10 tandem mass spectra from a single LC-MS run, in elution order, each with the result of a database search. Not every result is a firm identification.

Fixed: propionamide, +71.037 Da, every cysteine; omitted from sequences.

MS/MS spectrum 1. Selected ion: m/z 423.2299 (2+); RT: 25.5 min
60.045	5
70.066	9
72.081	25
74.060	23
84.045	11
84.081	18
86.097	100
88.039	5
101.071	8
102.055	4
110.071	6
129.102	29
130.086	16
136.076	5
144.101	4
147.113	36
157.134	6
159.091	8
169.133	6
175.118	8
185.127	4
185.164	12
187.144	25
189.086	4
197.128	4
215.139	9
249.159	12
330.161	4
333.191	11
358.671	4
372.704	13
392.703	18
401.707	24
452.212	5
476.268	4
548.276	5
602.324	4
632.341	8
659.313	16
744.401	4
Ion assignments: y1 +K = 147.11 | y2 +W = 333.19 | y4 +SQ = 548.28 | y6 +IT[Dehydrated] = 744.40 | y6^2+ = 372.70 | b2 +TI = 215.14 | y1-H2O = 129.10 | y1-NH3 = 130.09 | b2-H2O = 197.13 | a1 = 74.06 | a2 = 187.14 | imm S = 60.05 | imm Q-NH3 = 84.05 | imm K-NH3 = 84.08 | imm L/I = 86.10 | imm Q = 101.07 | imm W = 159.09
Match: TIT[Dehydrated]SQWK 0.80; else anything else 0.20

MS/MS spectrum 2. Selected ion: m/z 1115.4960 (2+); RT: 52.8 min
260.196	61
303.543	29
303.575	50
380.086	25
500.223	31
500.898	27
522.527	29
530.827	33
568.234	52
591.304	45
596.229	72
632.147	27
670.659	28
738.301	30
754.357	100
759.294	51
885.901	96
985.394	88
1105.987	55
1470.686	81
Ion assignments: y2 +LK = 260.20 | y5 +SED = 591.30 | y6 +Y = 754.36 | y12 = 1470.69 | y14^2+ +HY = 885.90 | b5 = 596.23 | b6 +Y = 759.29 | b12^2+ = 738.30 | b16^2+ = 985.39 | a5 = 568.23 | parent-H2O^2+ = 1105.99
Match: DDLDHYTN[Deamidated]TYHVYSEDLK via the M+1 peak 0.85; else anything else 0.15
Matched intensity: 72%

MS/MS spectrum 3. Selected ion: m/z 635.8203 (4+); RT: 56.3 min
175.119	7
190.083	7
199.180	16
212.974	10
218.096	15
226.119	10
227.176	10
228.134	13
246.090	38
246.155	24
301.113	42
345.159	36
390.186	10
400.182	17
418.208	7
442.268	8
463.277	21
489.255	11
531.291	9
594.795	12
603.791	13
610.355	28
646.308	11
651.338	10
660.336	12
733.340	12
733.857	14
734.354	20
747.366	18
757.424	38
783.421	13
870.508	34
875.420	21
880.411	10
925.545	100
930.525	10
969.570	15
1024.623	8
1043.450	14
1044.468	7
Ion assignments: y1 +R = 175.12 | y2 +A = 246.16 | y4 +GD = 418.21 | y5 +I = 531.29 | y6 +E = 660.34 | y7 +S = 747.37 | y8 +Q = 875.42 | b12^2+ = 603.79 | b14^2+ +IM[Oxidation] = 733.86 | b2-H2O = 226.12 | b12-H2O^2+ = 594.80 | b13-H2O^2+ = 651.34 | b14^2+ iso1 = 734.35
Match: KN[Deamidated]GNHVANSPVSIM[Oxidation]VVQSEIGDAR via the M+1 peak 0.50; else KNGNHVAN[Deamidated]SPVSIM[Oxidation]VVQSEIGDAR via the M+1 peak 0.20; else KNGN[Deamidated]HVANSPVSIM[Oxidation]VVQSEIGDAR via the M+1 peak 0.20
Species: Bos taurus

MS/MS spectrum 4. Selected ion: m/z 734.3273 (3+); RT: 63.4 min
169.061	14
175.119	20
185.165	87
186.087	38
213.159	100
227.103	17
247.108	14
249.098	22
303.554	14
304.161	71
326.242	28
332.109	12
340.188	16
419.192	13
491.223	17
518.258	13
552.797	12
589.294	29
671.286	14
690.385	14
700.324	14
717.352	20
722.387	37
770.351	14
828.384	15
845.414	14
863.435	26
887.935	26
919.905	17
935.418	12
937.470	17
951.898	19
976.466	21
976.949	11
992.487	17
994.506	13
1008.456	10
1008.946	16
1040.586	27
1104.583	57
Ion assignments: y1 +R = 175.12 | y2 +E = 304.16 | y3 +D = 419.19 | y4 +V = 518.26 | y5 +A = 589.29 | y6 +Q = 717.35 | y7 +Q = 845.41 | y8 +F = 992.49 | y16^2+ = 951.90 | y17^2+ +L = 1008.46 | b2 +GQ = 186.09 | y6-NH3 = 700.32 | y7-NH3 = 828.38 | y16-CH4SO^2+ = 919.91 | b2-NH3 = 169.06
Match: GQLGNWM[Oxidation]SPAEFQQAVDER, carrying a sodium ion in place of a proton (+21.982 Da) at an undetermined site 0.80; else GQLGNW[Oxidation]MSPAEFQQAVDER, carrying a sodium ion in place of a proton (+21.982 Da) at an undetermined site 0.05
Species: Bos taurus

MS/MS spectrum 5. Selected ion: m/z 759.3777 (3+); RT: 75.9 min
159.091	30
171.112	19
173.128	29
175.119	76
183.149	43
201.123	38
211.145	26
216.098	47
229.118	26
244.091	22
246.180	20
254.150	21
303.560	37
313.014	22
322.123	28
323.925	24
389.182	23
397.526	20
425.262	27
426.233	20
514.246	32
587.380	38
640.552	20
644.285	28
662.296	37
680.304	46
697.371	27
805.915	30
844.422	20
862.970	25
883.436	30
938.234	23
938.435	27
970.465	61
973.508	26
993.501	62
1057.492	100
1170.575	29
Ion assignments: y1 +R = 175.12 | y5 = 697.37 | y7 +GE = 883.44 | y8 +S = 970.47 | y9 +S = 1057.49 | y10 +L = 1170.58 | b2 +FC = 322.12 | b6 = 680.30 | y9-CH4SO = 993.50 | b6-H2O = 662.30 | int PISQ = 426.23
Match: FCGTSLPISQLSSGEVM[Oxidation]YLR via the M+1 peak 0.90
Matched intensity: 41%
Species: Bos taurus

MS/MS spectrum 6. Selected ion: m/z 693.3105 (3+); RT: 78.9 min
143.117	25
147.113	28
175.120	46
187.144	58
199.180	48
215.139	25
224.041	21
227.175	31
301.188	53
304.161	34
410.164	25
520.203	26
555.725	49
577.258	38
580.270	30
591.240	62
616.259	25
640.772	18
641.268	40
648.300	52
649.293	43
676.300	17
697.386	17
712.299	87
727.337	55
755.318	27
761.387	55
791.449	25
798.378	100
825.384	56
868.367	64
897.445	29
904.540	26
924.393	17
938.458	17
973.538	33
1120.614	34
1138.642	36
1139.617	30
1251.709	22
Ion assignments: y1 +R = 175.12 | y2 +E = 304.16 | y4 +FE = 580.27 | y5 +F = 727.34 | y6 +A = 798.38 | y7 +V = 897.45 | y13^2+ = 755.32 | y15^2+ +PE = 868.37 | b2 +TL = 215.14 | a2 = 187.14
Match: TLQPEPDYGAAVAFFEER with a calcium ion in place of two protons (+37.947 Da) (unlocalised) 0.90
Species: Bos taurus

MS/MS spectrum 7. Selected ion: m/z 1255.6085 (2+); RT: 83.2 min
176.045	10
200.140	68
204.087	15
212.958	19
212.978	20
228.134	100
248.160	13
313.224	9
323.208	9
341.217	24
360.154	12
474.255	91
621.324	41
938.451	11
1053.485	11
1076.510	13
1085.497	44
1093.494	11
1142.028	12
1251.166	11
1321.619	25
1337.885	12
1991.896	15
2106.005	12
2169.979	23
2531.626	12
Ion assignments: y2 +TK = 248.16 | y4 +PE = 474.26 | y5 +F = 621.32 | y11 = 1321.62 | y18 = 2169.98 | y18^2+ = 1085.50 | b2 +NI = 228.13 | b3 +I = 341.22 | b9 = 1076.51 | b3-H2O = 323.21 | a2 = 200.14 | a3 = 313.22 | int PFD = 360.15
Match: NIIPFDQM[Oxidation]TIEDLN[Deamidated]EVFPETK 0.80; else anything else 0.20

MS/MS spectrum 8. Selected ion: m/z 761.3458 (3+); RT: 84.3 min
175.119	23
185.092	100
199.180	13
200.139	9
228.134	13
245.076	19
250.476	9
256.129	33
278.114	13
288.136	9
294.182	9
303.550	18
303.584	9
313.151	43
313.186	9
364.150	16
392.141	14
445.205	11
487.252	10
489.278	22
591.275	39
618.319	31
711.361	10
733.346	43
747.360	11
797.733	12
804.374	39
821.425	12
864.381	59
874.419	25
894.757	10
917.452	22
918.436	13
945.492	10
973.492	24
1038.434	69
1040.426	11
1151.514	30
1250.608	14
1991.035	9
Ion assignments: y1 +R = 175.12 | y4 +SNL = 489.28 | y5 +E = 618.32 | y6 +D = 733.35 | y7 +M = 864.38 | y8 +C = 1038.43 | y9 +L = 1151.51 | b2 +ED = 245.08 | b3 +F = 392.14 | a3 = 364.15
Match: EDFVTFDYILCMDESNLR via the M+1 peak 0.99
Matched intensity: 36%

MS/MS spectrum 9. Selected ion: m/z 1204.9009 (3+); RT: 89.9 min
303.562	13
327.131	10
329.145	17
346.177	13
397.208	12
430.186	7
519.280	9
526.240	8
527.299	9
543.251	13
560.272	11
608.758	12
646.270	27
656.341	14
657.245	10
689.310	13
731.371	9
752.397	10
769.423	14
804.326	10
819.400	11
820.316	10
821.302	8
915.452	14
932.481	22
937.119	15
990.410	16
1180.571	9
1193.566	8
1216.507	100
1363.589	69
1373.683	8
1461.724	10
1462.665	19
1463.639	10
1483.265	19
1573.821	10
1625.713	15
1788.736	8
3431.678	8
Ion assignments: y3 +YSK = 397.21 | y4 +Y = 560.27 | y5 +E = 689.31 | y6 +D = 804.33 | y7 +W = 990.41 | y9 +PE = 1216.51 | y9^2+ = 608.76 | y10 +F = 1363.59 | y11 +V = 1462.67 | y12 +Y = 1625.71 | b4 = 543.25 | b5 +L = 656.34 | b6 +L = 769.42 | b7 +Y = 932.48 | b12 = 1461.72 | b4-NH3 = 526.24 | b6-NH3 = 752.40 | b7-NH3 = 915.45 | int YY = 327.13 | int NWLL = 527.30 | int PEWDEY = 820.32
Match: LENWLLYTVN[Deamidated]DVIYSYYVFPEWDEYYSK 0.55; else LENWLLYTVNDVIYSYYVFPEWDEYYSK via the M+1 peak 0.35
Species: Bos taurus

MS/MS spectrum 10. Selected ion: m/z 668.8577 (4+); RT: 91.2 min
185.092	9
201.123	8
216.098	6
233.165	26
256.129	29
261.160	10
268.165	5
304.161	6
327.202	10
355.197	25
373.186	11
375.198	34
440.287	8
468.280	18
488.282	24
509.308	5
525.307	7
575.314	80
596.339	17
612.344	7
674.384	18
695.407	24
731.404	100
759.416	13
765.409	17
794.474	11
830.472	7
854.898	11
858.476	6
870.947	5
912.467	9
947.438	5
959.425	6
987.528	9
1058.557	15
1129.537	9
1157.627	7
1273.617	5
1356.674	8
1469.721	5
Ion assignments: y2 +ER = 304.16 | y3 +A = 375.20 | y4 +L = 488.28 | y5 +S = 575.31 | y6 +V = 674.38 | y7 +G = 731.40 | y8 +V = 830.47 | b2 +SP = 185.09 | b3 +A = 256.13 | b4 +V = 355.20 | b5 +L = 468.28 | b6 +G = 525.31 | b7 +A = 596.34 | b8 +V = 695.41 | b9 +V = 794.47 | b17^2+ = 870.95 | b18-H2O^2+ = 912.47 | a4 = 327.20 | a5 = 440.29 | int TV = 201.12 | int PAV = 268.17 | int PAVLGA = 509.31
Match: SPAVLGAVVASVEHFFETVGVSLAER via the M+1 peak 0.99
Matched intensity: 73%
Species: Bos taurus

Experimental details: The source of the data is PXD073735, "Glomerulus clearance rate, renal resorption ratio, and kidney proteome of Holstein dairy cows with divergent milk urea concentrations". Sample organism: Bos taurus. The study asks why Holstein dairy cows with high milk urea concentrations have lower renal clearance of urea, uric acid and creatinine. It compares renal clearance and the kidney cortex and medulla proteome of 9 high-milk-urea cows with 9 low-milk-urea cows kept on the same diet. Proteins were proteolysed with trypsin. The peptides were measured on Q Exactive HF.